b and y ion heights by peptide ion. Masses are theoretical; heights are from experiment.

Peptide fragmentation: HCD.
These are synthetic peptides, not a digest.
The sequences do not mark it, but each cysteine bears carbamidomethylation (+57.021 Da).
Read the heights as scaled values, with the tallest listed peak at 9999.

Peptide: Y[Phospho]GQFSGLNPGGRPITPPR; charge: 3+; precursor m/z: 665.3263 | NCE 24
301.0584,800 <b2>
340.7081,200 <y6^2+>
429.1170,2199 <b3>
447.2694,200 <y8^2+>
475.7802,200 <y9^2+>
524.3065,4699 <y10^2+>
576.1854,1300 <b4>
581.3280,2900 <y11^2+>
637.8701,1000 <y12^2+>
657.7850,200 <b12^2+>
663.2174,400 <b5>
666.3807,5297 <y13^2+>
680.4090,400 <y6>
709.8968,9999 <y14^2+>
720.2389,100 <b6>
783.4310,8197 <y15^2+>
833.3229,300 <b7>
847.4603,200 <y16^2+>
875.9710,100 <y17^2+>
947.3658,400 <b8>

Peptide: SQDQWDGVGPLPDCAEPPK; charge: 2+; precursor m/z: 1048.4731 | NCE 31
147.1128,400 <y1>
216.0979,2600 <b2>
244.1656,1800 <y2>
331.1248,1600 <b3>
341.2183,9999 <y3>
459.1834,1300 <b4>
470.2609,600 <y4>
541.2980,100 <y5>
645.2627,1000 <b5>
701.3287,1500 <y6>
760.2897,400 <b6>
816.3557,200 <y7>
817.3111,400 <b7>
913.4084,4199 <y8>
916.3795,600 <b8>
973.4010,300 <b9>
1026.4924,300 <y9>
1123.5452,2199 <y10>
1180.5667,7099 <y11>
1183.5378,100 <b11>
1279.6351,500 <y12>
1336.6566,1800 <y13>
1451.6835,1200 <y14>
1637.7628,500 <y15>

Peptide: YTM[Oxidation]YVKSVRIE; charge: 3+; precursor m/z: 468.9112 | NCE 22
148.0604,100 <y1>
265.1183,800 <b2>
302.1767,200 <y5^2+>
366.2242,500 <y6^2+>
412.1537,200 <b3>
417.2456,200 <y3>
497.2900,700 <y8^2+>
516.3140,200 <y4>
570.8077,5600 <y9^2+>
575.2170,200 <b4>
603.3461,1100 <y5>
621.3315,9999 <y10^2+>
674.2854,300 <b5>
731.4410,200 <y6>

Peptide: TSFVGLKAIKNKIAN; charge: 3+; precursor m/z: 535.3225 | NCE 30
133.0608,2800 <y1>
189.0870,4199 <b2>
204.0979,900 <y2>
317.1819,300 <y3>
336.1554,1200 <b3>
435.2238,400 <b4>
445.2769,300 <y4>
500.3191,1000 <y9^2+>
523.3239,400 <b10^2+>
556.8611,700 <y10^2+>
559.3198,1100 <y5>
585.3719,8998 <y11^2+>
634.9061,7797 <y12^2+>
687.4148,1300 <y6>
708.4403,9999 <y13^2+>
751.9563,4199 <y14^2+>
800.4988,500 <y7>
871.5359,1000 <y8>

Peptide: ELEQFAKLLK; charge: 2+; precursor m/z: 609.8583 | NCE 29
147.1128,4899 <y1>
243.1339,4899 <b2>
372.1765,900 <b3>
424.2737,800 <y7^2+>
488.7949,5097 <y8^2+>
501.3759,2700 <y4>
545.3370,4099 <y9^2+>
572.4130,6801 <y5>
719.4814,9999 <y6>
847.5400,7900 <y7>
976.5826,9599 <y8>

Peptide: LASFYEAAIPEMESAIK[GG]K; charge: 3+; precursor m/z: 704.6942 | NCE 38
147.1128,2400 <y1>
185.1284,4099 <b2>
272.1605,1700 <b3>
389.2507,9999 <y2>
419.2289,400 <b4>
502.3347,4299 <y3>
525.2684,300 <y8^2+>
573.3719,2099 <y4>
573.7948,2600 <y9^2+>
660.4039,4699 <y5>
711.3348,900 <b6>
782.3719,1100 <b7>
789.4465,3100 <y6>
853.4091,1300 <b8>
920.4870,4299 <y7>
983.4850,500 <b17^2+>
1049.5295,2300 <y8>
1146.5823,7997 <y9>
1401.7406,400 <y12>

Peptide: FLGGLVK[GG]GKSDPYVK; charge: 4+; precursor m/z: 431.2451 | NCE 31
147.1128,3000 <y1>
246.1812,1999 <y2>
253.6523,600 <y4^2+>
261.1598,2199 <b2>
318.1812,200 <b3>
375.2027,1300 <b4>
409.2445,700 <y3>
412.2312,700 <y10^3+>
447.2400,1200 <y8^2+>
449.9259,1200 <y11^3+>
468.9330,600 <y12^3+>
487.9402,700 <y13^3+>
488.2867,1000 <b5>
506.2973,9999 <y4>
568.3090,4099 <y9^2+>
587.3552,300 <b6>
608.8379,300 <b11^2+>
617.8431,3899 <y10^2+>
621.3243,300 <y5>
674.3852,2400 <y11^2+>
702.8959,1800 <y12^2+>
708.3563,1300 <y6>
731.4066,2400 <y13^2+>
836.4512,200 <y7>
893.4727,1600 <y8>

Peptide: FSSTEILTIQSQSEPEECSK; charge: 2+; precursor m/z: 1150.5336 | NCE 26
394.1755,1000 <y3>
523.2181,700 <y4>
552.2300,700 <b5>
665.3141,1999 <b6>
749.3134,9999 <y6>
778.3981,1600 <b7>
878.3560,800 <y7>
879.4458,700 <b8>
965.3881,2400 <y8>
1093.4467,700 <y9>
1180.4786,4899 <y10>
1308.5372,5698 <y11>
1421.6213,3300 <y12>
1522.6689,5000 <y13>
1635.7531,2700 <y14>
1748.8372,700 <y15>

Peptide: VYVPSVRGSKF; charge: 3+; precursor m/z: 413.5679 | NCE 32
166.0863,1999 <y1>
263.1390,2900 <b2>
294.1812,300 <y2>
390.7218,200 <y7^2+>
438.2347,200 <y4>
439.2481,9999 <y8^2+>
488.7823,700 <y9^2+>
594.3358,200 <y5>
693.4042,800 <y6>
780.4363,4199 <y7>
877.4890,7900 <y8>

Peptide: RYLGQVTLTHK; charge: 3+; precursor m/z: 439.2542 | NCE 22
147.1128,500 <y1>
245.6423,200 <b4^2+>
249.6554,300 <y4^2+>
284.1717,600 <y2>
300.1792,2500 <y5^2+>
309.6715,2199 <b5^2+>
320.1717,400 <b2>
349.7134,1700 <y6^2+>
359.2057,800 <b6^2+>
385.2194,1899 <y3>
409.7296,1800 <b7^2+>
413.7427,300 <y7^2+>
433.2558,4699 <b3>
442.2534,200 <y8^2+>
490.2773,2500 <b4>
498.3035,3300 <y4>
516.7955,100 <b9^2+>
585.3250,500 <b10^2+>
599.3511,9999 <y5>
618.3358,9999 <b5>
698.4196,3100 <y6>
717.4042,2199 <b6>
818.4519,400 <b7>

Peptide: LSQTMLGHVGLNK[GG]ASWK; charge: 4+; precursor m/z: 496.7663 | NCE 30
147.1128,2900 <y1>
201.1234,3999 <b2>
329.1819,400 <b3>
333.1921,2099 <y2>
367.2032,400 <y5^2+>
420.2242,5898 <y3>
424.2247,500 <y6^2+>
430.2296,600 <b4>
491.2613,5097 <y4>
512.7659,400 <b10^2+>
518.9452,500 <y13^3+>
551.2910,500 <b15^3+>
552.6277,700 <y14^3+>
558.8116,1200 <y9^2+>
569.3079,500 <b11^2+>
595.3139,500 <y15^3+>
613.3174,1000 <b16^3+>
627.3411,3300 <y10^2+>
655.8518,5297 <y11^2+>
712.3939,6098 <y12^2+>
733.3992,1500 <y5>
777.9141,4299 <y13^2+>
828.4379,9999 <y14^2+>
847.4421,1800 <y6>
960.5261,700 <y7>
1017.5476,3701 <y8>
1116.6160,1700 <y9>

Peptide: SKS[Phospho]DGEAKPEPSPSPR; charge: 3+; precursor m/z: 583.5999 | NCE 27
216.1343,4399 <b2>
228.6319,200 <y4^2+>
320.6743,2500 <y6^2+>
383.1326,300 <b3>
433.7220,5497 <y8^2+>
456.2565,1500 <y4>
490.7079,300 <b9^2+>
497.7694,1000 <y9^2+>
498.1596,800 <b4>
533.2880,2199 <y10^2+>
543.2885,600 <y5>
555.2292,3798 <b10^2+>
603.7556,200 <b11^2+>
626.3200,3200 <y12^2+>
640.3413,9999 <y6>
647.2715,600 <b12^2+>
683.8335,2300 <y13^2+>
684.2236,900 <b6>
755.2607,1300 <b7>
767.3327,5600 <y14^2+>
769.3839,700 <y7>
866.4366,5400 <y8>
883.3557,2900 <b8>
1109.4510,500 <b10>

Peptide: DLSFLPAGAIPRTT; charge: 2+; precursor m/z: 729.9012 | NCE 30
120.0655,400 <y1>
229.1183,1000 <b2>
316.1503,1200 <b3>
442.2534,1300 <y9^2+>
463.2187,1100 <b4>
474.2671,1200 <y4>
498.7955,300 <y10^2+>
576.3028,500 <b5>
587.3511,400 <y5>
658.3882,200 <y6>
715.4097,700 <y7>
786.4468,500 <y8>
801.4141,200 <b8>
883.4996,9999 <y9>
996.5837,900 <y10>
1143.6521,300 <y11>
1230.6841,300 <y12>

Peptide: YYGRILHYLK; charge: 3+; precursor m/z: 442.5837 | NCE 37
147.1128,9999 <y1>
260.1969,6201 <y2>
270.6319,200 <b4^2+>
280.6632,300 <y4^2+>
327.1339,300 <b2>
423.2602,3300 <y3>
452.2454,5800 <b7^2+>
500.3085,1899 <y8^2+>
540.2565,1999 <b4>
560.3191,1999 <y4>
581.8402,2700 <y9^2+>
653.3406,900 <b5>
766.4246,2199 <b6>
903.4835,3200 <b7>